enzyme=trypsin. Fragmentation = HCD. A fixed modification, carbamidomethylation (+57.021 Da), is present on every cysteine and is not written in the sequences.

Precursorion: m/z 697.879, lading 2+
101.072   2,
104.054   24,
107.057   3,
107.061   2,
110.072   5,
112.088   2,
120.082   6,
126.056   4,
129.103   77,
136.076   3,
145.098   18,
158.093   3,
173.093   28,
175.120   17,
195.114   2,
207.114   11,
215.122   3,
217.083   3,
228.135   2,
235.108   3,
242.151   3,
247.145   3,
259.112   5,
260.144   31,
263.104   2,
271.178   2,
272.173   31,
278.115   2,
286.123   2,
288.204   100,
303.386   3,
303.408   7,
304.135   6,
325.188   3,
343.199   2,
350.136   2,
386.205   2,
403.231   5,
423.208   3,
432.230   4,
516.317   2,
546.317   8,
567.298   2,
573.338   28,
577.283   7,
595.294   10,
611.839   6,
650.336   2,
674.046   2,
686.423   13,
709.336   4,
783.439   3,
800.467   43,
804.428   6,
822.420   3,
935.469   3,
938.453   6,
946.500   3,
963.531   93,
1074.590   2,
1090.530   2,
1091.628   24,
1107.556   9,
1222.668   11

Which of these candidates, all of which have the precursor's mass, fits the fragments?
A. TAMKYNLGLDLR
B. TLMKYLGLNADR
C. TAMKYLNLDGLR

TAMKYNLGLDLR, listed as A.

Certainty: firm, 99%
Peak labels: Imm-M 104.054, Imm-R-NH3 112.088, Imm-Y 136.076, a2+ 145.098, y1-NH3+ 158.093, b2+ 173.093, y1+ 175.120, int NL 228.135, int MK 260.144, y2-NH3+ 271.178, int YN 278.115, b3-H2O+ 286.123, y2+ 288.204, b3+ 304.135, y3-NH3+ 386.205, y3+ 403.231, int MKY 423.208, b4+ 432.230, y4+ 516.317, y9++ 546.317, a5+ 567.298, y5+ 573.338, b5-H2O+ 577.283, b5+ 595.294, y10++ 611.839, y6+ 686.423, b6+ 709.336, y7-NH3+ 783.439, y7+ 800.467, b7+ 822.420, y8-NH3+ 946.500, y8+ 963.531, b10-NH3+ 1090.530, y9+ 1091.628, b10+ 1107.556, y10+ 1222.668